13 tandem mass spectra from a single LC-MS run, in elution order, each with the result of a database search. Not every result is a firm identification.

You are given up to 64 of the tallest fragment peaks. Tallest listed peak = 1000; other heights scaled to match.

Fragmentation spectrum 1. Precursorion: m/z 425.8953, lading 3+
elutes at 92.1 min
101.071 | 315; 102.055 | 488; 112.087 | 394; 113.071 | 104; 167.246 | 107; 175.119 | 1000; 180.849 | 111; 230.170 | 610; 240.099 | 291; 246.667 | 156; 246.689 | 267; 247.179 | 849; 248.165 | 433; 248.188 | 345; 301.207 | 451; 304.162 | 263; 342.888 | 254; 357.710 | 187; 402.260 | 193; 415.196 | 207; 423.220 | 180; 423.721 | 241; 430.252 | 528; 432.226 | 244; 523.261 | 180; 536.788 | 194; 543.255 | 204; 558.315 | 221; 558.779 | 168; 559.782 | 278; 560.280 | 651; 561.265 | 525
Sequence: (tmt)-AEQREQER via the M+1 peak
How sure: 0.99
PTMs: a TMT 6/10/11-plex tag on the N-terminus
Matched peaks: immonium Q at 101.071, immonium E at 102.055, immonium R-NH3 at 112.087, y(1) at 175.119, whole tag at 230.170, b(1) at 301.207, y(2) at 304.162, b(4)^2+ at 357.710, a(2) at 402.260, y(3)-NH3 at 415.196, y(6)^2+ at 423.220, y(6)^2+ 13C at 423.721, b(2) at 430.252, y(3) at 432.226, y(4)-H2O at 543.255, b(3) at 558.315, y(4) at 561.265

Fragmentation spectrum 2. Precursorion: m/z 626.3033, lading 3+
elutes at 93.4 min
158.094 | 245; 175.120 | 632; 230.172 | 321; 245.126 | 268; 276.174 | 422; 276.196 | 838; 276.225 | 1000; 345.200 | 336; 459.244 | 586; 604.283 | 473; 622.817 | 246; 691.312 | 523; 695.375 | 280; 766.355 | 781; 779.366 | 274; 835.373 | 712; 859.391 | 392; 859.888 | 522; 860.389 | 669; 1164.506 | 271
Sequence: (tmt)-DGGPRGSGQGSSGGGGGGSR via the M+1 peak
How sure: 0.90
PTMs: a TMT 6/10/11-plex tag on the N-terminus; Source protein: ATP-dependent DNA/RNA helicase DHX36 (Dhx36, Q8VHK9)
Matched peaks: y(1)-NH3 at 158.094, y(1) at 175.120, whole tag at 230.172, y(2)-NH3 at 245.126, b(1) at 345.200, b(3) at 459.244, y(8) at 604.283, y(9) at 691.312, b(5)-NH3 at 695.375, y(19)^2+ at 766.355, b(17)^2+ at 779.366, y(11) at 835.373, y(15) at 1164.506

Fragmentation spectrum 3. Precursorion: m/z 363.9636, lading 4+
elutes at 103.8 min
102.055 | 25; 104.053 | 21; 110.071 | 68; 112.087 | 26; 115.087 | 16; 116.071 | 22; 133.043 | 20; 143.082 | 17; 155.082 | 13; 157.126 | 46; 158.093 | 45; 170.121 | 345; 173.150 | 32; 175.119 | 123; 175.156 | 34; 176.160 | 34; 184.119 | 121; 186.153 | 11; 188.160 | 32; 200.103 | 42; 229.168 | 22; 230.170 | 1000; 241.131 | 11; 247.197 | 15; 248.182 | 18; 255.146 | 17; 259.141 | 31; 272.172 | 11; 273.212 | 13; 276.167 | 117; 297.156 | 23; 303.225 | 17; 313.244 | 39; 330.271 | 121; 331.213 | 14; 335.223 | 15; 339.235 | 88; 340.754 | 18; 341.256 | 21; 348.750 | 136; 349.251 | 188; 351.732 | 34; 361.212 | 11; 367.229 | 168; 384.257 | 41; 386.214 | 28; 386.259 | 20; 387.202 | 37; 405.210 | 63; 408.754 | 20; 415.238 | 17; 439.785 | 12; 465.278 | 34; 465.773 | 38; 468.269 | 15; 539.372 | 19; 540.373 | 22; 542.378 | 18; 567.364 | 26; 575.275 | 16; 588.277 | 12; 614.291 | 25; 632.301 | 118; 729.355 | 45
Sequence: (tmt)-HK(tmt)PGST(-h2o)ETR
How sure: 0.50
Competing matches: (tmt)-HK(tmt)PGS(-h2o)TETR - 0.40
Positional isomers that this scan does not fully resolve.
Source protein: Lupus La protein homolog (Ssb, P32067)
Matched peaks for the leading candidate: immonium E at 102.055, immonium H at 110.071, immonium R-NH3 at 112.087, y(1)-NH3 at 158.093, y(1) at 175.119, b(1)^2+ at 184.119, whole tag at 230.170, y(2)-NH3 at 259.141, y(2) at 276.167, a(1) at 339.235, b(1) at 367.229, y(3)-H2O at 387.202, y(3) at 405.210, b(4)^2+ at 439.785, y(5) at 575.275, y(6)-H2O at 614.291, y(6) at 632.301, y(7) at 729.355

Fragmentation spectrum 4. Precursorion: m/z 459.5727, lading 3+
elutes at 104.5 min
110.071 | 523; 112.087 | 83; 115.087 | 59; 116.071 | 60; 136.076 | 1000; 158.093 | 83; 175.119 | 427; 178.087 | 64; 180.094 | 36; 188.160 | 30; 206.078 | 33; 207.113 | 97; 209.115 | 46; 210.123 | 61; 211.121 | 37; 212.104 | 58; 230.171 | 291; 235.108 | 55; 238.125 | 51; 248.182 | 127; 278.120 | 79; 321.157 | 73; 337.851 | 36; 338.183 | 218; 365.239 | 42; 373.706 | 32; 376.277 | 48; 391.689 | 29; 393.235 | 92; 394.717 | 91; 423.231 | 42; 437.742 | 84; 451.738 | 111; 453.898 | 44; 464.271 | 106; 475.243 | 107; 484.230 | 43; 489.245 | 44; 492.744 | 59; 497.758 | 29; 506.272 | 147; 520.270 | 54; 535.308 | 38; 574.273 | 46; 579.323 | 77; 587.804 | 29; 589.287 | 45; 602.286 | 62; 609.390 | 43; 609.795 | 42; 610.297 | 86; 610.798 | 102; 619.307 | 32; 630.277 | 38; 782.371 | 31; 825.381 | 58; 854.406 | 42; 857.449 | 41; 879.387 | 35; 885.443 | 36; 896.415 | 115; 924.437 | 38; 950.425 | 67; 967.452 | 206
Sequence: (tmt)-YAAD(-h2o)RNHYR
How sure: 0.90
PTMs: a TMT 6/10/11-plex tag on the N-terminus and dehydration on D4; Error: +1.1 ppm; Source protein: Y-box-binding protein 1 (Ybx1, P62960)
Matched peaks: immonium H at 110.071, immonium R-NH3 at 112.087, immonium Y at 136.076, y(1)-NH3 at 158.093, y(1) at 175.119, whole tag at 230.171, y(3)^2+ at 238.125, y(2)-NH3 at 321.157, y(2) at 338.183, a(1) at 365.239, b(1) at 393.235, b(5)^2+ at 394.717, b(6)^2+ at 451.738, precursor-NH3^3+ at 453.898, b(2) at 464.271, y(3) at 475.243, y(8)-NH3^2+ at 484.230, y(8)^2+ at 492.744, b(7)^2+ at 520.270, b(3) at 535.308, y(4) at 589.287, y(6)-NH3 at 825.381, b(6)-NH3 at 885.443, y(7)-NH3 at 896.415, y(8)-NH3 at 967.452

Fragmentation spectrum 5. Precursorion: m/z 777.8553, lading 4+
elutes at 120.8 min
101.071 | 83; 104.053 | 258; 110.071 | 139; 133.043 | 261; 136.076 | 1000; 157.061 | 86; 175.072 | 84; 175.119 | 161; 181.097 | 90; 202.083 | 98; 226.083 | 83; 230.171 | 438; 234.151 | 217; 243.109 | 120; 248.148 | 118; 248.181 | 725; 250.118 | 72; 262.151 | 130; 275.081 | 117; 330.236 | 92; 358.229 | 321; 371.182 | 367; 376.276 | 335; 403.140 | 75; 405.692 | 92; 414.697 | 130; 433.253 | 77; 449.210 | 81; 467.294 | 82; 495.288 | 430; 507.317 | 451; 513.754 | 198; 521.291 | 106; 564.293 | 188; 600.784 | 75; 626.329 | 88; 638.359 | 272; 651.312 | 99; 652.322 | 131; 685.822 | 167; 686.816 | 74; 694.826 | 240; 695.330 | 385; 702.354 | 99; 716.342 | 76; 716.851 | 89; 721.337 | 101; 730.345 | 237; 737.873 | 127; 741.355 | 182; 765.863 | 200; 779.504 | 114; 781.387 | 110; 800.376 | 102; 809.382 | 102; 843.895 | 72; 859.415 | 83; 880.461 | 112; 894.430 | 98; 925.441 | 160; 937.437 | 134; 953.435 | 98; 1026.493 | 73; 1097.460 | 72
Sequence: (tmt)-ERQHMDSSTSAASSSNYC(cam)NQMMK(tmt)
How sure: 0.99
PTMs: a TMT 6/10/11-plex tag on the N-terminus, carbamidomethylation on C18 and a TMT 6/10/11-plex tag on K23; Error: -0.4 ppm; Source protein: Ribonuclease pancreatic (RNASE1, P61823)
Matched peaks: immonium Q at 101.071, immonium M at 104.053, immonium H at 110.071, immonium C(cam) at 133.043, immonium Y at 136.076, whole tag at 230.171, y(1) at 376.276, int(C(cam)NQ) at 403.140, y(2) at 507.317, b(6)^2+ at 513.754, b(8)^2+ at 600.784, y(3) at 638.359, b(9)^2+ at 651.312, b(10)-H2O^2+ at 685.822, b(10)^2+ at 694.826, b(10)^2+ 13C at 695.330, b(11)-H2O^2+ at 721.337, b(11)^2+ at 730.345, b(12)^2+ at 765.863, b(13)-H2O^2+ at 800.376, b(13)^2+ at 809.382, b(14)-H2O^2+ at 843.895, y(5) at 880.461, b(16)^2+ at 953.435, b(6) at 1026.493

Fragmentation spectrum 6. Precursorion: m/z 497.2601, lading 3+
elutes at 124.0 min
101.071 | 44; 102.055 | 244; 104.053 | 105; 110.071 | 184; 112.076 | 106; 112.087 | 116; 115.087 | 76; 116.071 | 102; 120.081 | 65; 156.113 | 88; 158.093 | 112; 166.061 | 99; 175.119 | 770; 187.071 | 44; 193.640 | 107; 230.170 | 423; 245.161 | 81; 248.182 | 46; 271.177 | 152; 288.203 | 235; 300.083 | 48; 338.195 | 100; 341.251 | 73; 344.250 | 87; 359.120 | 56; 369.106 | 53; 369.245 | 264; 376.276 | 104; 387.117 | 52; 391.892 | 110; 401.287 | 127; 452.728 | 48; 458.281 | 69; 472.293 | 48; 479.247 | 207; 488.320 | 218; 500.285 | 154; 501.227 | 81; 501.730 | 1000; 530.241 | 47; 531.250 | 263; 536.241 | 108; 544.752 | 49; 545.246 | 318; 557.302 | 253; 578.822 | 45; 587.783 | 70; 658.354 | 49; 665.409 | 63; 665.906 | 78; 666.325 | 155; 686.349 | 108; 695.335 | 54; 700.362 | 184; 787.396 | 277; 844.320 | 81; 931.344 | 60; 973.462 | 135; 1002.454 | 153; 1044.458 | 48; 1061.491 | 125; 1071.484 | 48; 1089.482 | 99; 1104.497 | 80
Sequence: (tmt)-RMGESD(-h2o)DSILR
How sure: 0.45
Competing matches: (tmt)-RMGESDD(-h2o)SILR - 0.40
Positional isomers that this scan does not fully resolve.
Matched peaks for the leading candidate: immonium E at 102.055, immonium M at 104.053, immonium R-NH3 at 112.087, y(1)-NH3 at 158.093, y(1) at 175.119, int(GE) at 187.071, b(1)^2+ at 193.640, whole tag at 230.170, y(2)-NH3 at 271.177, y(2) at 288.203, int(SD(-h2o)D) at 300.083, int(SD(-h2o)DS) at 387.117, y(3) at 401.287, y(4) at 488.320, b(2)-NH3 at 500.285, b(7)^2+ at 501.730, b(8)-H2O^2+ at 536.241, b(8)^2+ at 545.246, b(4)-NH3 at 686.349, y(6) at 700.362, y(7) at 787.396, y(9) at 973.462, b(7) at 1002.454, a(8) at 1061.491, b(8)-H2O at 1071.484, b(8) at 1089.482, y(10) at 1104.497

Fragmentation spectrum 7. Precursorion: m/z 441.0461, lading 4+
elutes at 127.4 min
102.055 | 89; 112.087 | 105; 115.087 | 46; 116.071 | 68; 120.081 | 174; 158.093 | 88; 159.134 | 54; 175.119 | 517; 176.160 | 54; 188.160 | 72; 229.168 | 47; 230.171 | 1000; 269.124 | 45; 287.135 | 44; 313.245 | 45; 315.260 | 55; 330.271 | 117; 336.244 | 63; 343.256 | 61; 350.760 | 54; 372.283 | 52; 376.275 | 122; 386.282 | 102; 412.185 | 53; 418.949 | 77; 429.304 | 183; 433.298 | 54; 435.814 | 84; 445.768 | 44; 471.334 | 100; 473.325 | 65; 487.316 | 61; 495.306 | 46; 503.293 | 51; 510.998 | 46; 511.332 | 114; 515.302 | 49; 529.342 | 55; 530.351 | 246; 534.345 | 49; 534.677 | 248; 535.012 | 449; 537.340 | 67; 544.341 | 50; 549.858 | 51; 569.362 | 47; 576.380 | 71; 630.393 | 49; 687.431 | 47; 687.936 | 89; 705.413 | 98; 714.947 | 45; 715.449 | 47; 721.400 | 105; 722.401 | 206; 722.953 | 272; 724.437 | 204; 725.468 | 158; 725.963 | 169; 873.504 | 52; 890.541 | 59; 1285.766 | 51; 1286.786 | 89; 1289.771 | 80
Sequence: unknown

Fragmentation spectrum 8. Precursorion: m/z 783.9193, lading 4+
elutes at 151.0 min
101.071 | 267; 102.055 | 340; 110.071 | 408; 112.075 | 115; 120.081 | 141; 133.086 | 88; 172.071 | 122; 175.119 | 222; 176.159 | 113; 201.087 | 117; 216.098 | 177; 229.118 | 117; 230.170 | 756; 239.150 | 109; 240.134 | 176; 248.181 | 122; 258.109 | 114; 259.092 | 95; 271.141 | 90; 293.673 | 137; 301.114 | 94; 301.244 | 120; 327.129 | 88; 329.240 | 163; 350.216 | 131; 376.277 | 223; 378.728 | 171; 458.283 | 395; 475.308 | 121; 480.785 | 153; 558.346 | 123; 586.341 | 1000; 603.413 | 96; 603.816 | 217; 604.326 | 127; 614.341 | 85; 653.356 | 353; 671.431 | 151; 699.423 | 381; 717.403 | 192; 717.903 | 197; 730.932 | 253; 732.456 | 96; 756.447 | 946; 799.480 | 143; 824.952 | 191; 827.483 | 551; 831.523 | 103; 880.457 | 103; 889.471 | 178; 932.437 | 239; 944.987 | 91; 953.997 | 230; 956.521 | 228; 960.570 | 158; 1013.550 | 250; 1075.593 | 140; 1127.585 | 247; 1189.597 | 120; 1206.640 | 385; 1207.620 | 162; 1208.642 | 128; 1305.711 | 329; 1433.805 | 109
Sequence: (tmt)-VEQLGAEGNVEESQK(tmt)VM(ox)D(-h2o)EVEK(tmt)
How sure: 0.60
Competing matches: (tmt)-VEQLGAEGNVEESQK(tmt)VM(ox)DE(-h2o)VEK(tmt) - 0.10; (tmt)-VEQLGAEGNVEESQK(tmt)VM(ox)DEVE(-h2o)K(tmt) - 0.10; something unlisted - 0.20
Positional isomers that this scan does not fully resolve.
Source protein: Putative RNA-binding protein Luc7-like 2 (Luc7l2, Q7TNC4)
Matched peaks for the leading candidate: immonium Q at 101.071, immonium E at 102.055, int(GN) at 172.071, int(AE) at 201.087, int(SQ) at 216.098, int(VE) at 229.118, whole tag at 230.170, int(EQ) at 258.109, int(EE) at 259.092, int(GNV) at 271.141, int(EGN) at 301.114, a(1) at 301.244, b(1) at 329.240, y(1) at 376.277, b(2) at 458.283, a(3) at 558.346, b(3) at 586.341, a(4) at 671.431, b(4) at 699.423, y(8)^2+ at 717.403, y(8)^2+ 13C at 717.903, b(5) at 756.447, y(10)^2+ at 824.952, b(6) at 827.483, y(11)-H2O^2+ at 880.457, y(11)^2+ at 889.471, y(12)-H2O^2+ at 944.987, y(12)^2+ at 953.997, b(7) at 956.521, b(8) at 1013.550, b(9) at 1127.585, b(10)-H2O at 1208.642, y(8) at 1433.805

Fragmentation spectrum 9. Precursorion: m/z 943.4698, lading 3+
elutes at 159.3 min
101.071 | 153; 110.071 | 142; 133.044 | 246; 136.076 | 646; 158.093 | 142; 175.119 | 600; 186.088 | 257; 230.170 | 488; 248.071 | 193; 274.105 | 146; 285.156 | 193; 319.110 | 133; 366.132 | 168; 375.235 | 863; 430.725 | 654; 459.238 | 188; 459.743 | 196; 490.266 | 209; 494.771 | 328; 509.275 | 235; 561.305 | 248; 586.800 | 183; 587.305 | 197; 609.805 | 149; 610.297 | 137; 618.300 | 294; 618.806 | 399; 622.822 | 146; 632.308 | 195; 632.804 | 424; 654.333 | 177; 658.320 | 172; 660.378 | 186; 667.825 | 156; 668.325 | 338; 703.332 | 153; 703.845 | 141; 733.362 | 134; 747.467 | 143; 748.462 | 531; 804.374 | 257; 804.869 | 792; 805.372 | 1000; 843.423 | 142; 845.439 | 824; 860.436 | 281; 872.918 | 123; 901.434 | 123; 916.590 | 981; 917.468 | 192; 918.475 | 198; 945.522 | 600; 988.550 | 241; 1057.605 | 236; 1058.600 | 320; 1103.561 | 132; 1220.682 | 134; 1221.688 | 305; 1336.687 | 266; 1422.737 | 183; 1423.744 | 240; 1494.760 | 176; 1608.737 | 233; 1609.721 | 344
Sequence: (tmt)-RQSSGDGVSC(cam)AASDYLVGQVADSLR via the M+1 peak
How sure: 0.99
PTMs: a TMT 6/10/11-plex tag on the N-terminus and carbamidomethylation on C10
Matched peaks: immonium Q at 101.071, immonium C(cam) at 133.044, immonium Y at 136.076, y(1)-NH3 at 158.093, y(1) at 175.119, whole tag at 230.170, int(ASD) at 274.105, int(VGQ) at 285.156, int(SC(cam)A) at 319.110, int(SDY) at 366.132, y(3) at 375.235, b(6)^2+ at 430.725, b(7)^2+ at 459.238, b(7)^2+ 13C at 459.743, y(4) at 490.266, y(5) at 561.305, b(10)^2+ at 632.308, b(10)^2+ 13C at 632.804, y(6) at 660.378, b(11)^2+ at 667.825, b(11)^2+ 13C at 668.325, b(12)^2+ at 703.332, b(14)^2+ at 804.374, b(14)^2+ 13C at 804.869, b(14)^2+ 13C2 at 805.372, b(6)-NH3 at 843.423, y(8) at 845.439, b(6) at 860.436, b(7) at 917.468, b(7) 13C at 918.475, y(10) at 1057.605, y(10) 13C at 1058.600, b(9) at 1103.561, y(11) at 1220.682, y(11) 13C at 1221.688, y(13) at 1422.737, y(13) 13C at 1423.744

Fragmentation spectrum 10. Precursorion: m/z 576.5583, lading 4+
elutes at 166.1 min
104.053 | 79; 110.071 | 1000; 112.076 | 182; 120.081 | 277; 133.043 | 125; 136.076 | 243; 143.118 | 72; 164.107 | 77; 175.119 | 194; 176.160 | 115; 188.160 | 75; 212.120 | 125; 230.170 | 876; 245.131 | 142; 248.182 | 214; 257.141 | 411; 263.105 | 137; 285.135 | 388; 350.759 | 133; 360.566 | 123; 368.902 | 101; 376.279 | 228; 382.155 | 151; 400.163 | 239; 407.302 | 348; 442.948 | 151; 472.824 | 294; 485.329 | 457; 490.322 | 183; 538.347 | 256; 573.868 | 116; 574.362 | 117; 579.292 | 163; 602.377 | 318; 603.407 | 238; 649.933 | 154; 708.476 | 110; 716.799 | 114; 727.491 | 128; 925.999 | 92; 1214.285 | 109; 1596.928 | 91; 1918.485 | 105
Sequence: (tmt)-K(tmt)LLMMAGIDDC(cam)YTSAR
How sure: 0.70
Competing matches: something unlisted - 0.30
Matched peaks: immonium M at 104.053, immonium C(cam) at 133.043, immonium Y at 136.076, y(1) at 175.119, whole tag at 230.170, b(2)^2+ at 350.759, b(3)^2+ at 407.302, b(4)^2+ at 472.824, b(5)^2+ at 538.347, b(6)^2+ at 573.868, y(5)-H2O at 579.292, b(7)^2+ at 602.377

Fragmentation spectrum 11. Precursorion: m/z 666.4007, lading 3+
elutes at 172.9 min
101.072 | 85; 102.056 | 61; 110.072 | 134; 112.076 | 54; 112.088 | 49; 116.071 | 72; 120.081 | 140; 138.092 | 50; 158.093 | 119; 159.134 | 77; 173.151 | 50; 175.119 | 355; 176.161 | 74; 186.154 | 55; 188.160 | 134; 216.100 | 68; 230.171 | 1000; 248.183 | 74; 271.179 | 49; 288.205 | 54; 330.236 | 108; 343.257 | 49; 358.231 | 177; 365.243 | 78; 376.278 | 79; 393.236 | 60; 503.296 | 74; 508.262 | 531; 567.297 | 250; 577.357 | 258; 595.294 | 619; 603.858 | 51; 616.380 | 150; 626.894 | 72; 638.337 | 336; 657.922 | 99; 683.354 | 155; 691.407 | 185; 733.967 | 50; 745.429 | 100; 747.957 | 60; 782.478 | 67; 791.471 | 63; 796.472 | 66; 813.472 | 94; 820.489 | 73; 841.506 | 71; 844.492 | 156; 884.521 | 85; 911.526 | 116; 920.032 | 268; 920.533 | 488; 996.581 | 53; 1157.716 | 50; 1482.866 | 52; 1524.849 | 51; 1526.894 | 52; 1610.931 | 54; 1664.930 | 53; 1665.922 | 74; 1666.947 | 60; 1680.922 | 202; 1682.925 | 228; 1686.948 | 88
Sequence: (tmt)-QLD(-h2o)DLK(tmt)VELSQLR
How sure: 0.45
Competing matches: (tmt)-QLDD(-h2o)LK(tmt)VELSQLR - 0.45
Positional isomers that this scan does not fully resolve.
Source protein: Large ribosomal subunit protein uL29 (Rpl35, Q6ZWV7)
Matched peaks for the leading candidate: immonium Q at 101.072, immonium E at 102.056, immonium R-NH3 at 112.088, y(1)-NH3 at 158.093, y(1) at 175.119, whole tag at 230.171, y(2)-NH3 at 271.179, y(2) at 288.205, a(1) at 330.236, b(1) at 358.231, y(4) at 503.296, b(6)^2+ at 577.357, y(5) at 616.380, b(7)^2+ at 626.894, y(9)^2+ at 657.922, b(4) at 683.354, b(8)^2+ at 691.407, y(6) at 745.429, b(9)^2+ at 747.957, b(10)^2+ at 791.471, y(12)^2+ at 820.489, y(7) at 844.492, y(11) at 1526.894

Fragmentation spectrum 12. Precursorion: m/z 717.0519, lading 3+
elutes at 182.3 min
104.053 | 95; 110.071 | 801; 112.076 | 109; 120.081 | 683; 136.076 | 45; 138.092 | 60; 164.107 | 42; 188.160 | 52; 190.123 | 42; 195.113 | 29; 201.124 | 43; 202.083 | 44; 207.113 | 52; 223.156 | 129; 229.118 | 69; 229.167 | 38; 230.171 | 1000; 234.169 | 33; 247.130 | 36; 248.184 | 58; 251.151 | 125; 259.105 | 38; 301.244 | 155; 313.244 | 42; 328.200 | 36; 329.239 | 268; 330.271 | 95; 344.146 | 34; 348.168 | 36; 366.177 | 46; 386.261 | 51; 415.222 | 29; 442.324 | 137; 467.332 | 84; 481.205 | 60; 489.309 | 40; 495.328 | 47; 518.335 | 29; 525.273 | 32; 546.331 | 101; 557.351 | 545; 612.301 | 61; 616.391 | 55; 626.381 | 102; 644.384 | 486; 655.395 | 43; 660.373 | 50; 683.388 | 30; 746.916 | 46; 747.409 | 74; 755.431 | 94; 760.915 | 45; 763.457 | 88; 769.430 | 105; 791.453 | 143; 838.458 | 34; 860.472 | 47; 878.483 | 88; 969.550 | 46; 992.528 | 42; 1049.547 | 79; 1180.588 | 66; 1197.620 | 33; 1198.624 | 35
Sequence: (tmt)-VLDSFSNGMK(tmt)HLDDL
How sure: 0.99
PTMs: a TMT 6/10/11-plex tag on the N-terminus and a TMT 6/10/11-plex tag on K10; Error: +2.2 ppm; Source protein: Hemoglobin subunit beta (HBB, P02070)
Matched peaks: immonium M at 104.053, immonium H at 110.071, immonium F at 120.081, int(SN) at 202.083, int(HL-CO) at 223.156, y(2)-H2O at 229.118, whole tag at 230.171, y(2) at 247.130, int(HL) at 251.151, int(SNG) at 259.105, a(1) at 301.244, b(1) at 329.239, y(3)-H2O at 344.146, int(HLD) at 366.177, b(2) at 442.324, int(K(tmt)H-CO) at 467.332, int(HLDD) at 481.205, int(MK(tmt)) at 489.309, int(K(tmt)H) at 495.328, int(GMK(tmt)) at 546.331, b(3) at 557.351, y(5) at 612.301, a(4) at 616.391, b(4) at 644.384, int(NGMK(tmt)) at 660.373, int(GMK(tmt)H) at 683.388, b(10)-NH3^2+ at 760.915, a(5) at 763.457, b(10)^2+ at 769.430, b(5) at 791.453, b(6)-H2O at 860.472, b(6) at 878.483, y(6) at 969.550, b(7) at 992.528, b(8) at 1049.547, b(9) at 1180.588

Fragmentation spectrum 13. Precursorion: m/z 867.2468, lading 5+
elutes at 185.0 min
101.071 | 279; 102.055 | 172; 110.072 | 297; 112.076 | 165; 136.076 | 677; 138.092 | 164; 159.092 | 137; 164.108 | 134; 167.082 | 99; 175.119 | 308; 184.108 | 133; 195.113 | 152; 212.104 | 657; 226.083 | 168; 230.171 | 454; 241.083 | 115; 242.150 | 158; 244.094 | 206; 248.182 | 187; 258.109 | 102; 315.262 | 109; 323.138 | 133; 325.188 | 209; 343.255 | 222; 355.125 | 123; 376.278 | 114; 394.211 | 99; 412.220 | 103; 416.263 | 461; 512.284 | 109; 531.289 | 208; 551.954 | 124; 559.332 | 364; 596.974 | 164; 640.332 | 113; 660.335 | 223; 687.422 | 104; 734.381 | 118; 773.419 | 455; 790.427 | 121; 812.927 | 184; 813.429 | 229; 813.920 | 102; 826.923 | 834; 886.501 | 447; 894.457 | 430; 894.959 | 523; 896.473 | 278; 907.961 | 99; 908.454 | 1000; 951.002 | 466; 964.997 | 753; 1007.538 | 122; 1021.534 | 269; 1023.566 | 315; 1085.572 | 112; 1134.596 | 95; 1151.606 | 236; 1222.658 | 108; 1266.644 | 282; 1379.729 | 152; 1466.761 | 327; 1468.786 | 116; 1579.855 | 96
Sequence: ITDK(tmt)SYIDRDSEYLLQENEPNLSLDQHLLEDLQR
How sure: 0.99
PTMs: a TMT 6/10/11-plex tag on K4; Error: +5.0 ppm; Source protein: ATP-dependent DNA/RNA helicase DHX36 (Dhx36, Q8VHK9)
Matched peaks: immonium Q at 101.071, immonium E at 102.055, immonium H at 110.072, immonium Y at 136.076, y(1) at 175.119, int(PN-CO) at 184.108, int(PN) at 212.104, int(EN-H2O) at 226.083, whole tag at 230.171, int(LQ) at 242.150, int(EN) at 244.094, int(QE) at 258.109, int(PNL) at 325.188, int(PNLS) at 412.220, y(3) at 416.263, y(8)^2+ at 512.284, y(4) at 531.289, int(PNLSLD) at 640.332, y(5) at 660.335, b(4) at 687.422, y(6) at 773.419, y(13)^2+ at 790.427, b(12)^2+ at 826.923, y(7) at 886.501, b(13)^2+ at 908.454, b(14)^2+ at 964.997, b(15)^2+ at 1021.534, y(8) at 1023.566, b(16)^2+ at 1085.572, y(9)-NH3 at 1134.596, y(10) at 1266.644, y(11) at 1379.729, y(12) at 1466.761, y(13) at 1579.855

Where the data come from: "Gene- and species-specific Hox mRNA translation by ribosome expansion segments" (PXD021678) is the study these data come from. The sample analysed here came from Mus musculus. The study asks how a stem-loop in the 5' UTR of mouse Hoxa9 mRNA recruits ribosomes through rRNA expansion segment ES9S. RNA-protein complexes were pulled down with 4xS1m-aptamer fusion RNAs (Hoxa9 elements P3 and P4 in C3H/10T1/2 cell lysate; Hoxa9 IRES180 and an unrelated viral IRES in E11.5 embryo lysate) against an aptamer-only control, and quantified by TMT 6plex. Sample conditions: strain: C3H/10T1/2; material: cell lysate; extract: 4xS1m aptamer RNA pulldown, RNase A eluate. Protease used: trypsin. Acquisition details: instrument LTQ Orbitrap Elite, fragmentation HCD.